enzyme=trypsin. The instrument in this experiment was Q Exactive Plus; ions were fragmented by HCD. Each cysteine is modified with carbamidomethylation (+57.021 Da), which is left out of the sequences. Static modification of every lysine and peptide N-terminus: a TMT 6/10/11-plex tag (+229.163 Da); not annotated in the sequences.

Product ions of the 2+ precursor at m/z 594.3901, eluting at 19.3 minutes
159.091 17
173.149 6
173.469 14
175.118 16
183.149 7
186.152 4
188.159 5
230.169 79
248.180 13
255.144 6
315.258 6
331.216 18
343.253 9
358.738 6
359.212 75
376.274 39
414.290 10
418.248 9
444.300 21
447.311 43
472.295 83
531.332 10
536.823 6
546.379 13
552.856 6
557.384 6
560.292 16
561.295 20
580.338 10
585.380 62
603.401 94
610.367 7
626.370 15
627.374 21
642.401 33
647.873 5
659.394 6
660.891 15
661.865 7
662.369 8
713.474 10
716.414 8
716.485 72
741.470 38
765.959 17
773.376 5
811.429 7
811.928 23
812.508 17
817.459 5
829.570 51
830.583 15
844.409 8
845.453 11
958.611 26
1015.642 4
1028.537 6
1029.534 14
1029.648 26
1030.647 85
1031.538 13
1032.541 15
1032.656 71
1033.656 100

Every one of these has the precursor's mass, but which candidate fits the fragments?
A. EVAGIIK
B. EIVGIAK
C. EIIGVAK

C; EIIGVAK. Ion types: b and y; matched: 4 for A, 8 for B and 12 for C.

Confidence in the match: 99%
Annotation: 230.169: cleaved tag; 331.216: a(1); 359.212: b(1); 376.274: y(1); 444.300: a(2); 447.311: y(2); 472.295: b(2); 546.379: y(3); 557.384: a(3); 585.380: b(3); 603.401: y(4); 642.401: b(4); 713.474: a(5); 716.485: y(5); 741.470: b(5); 812.508: b(6); 829.570: y(6)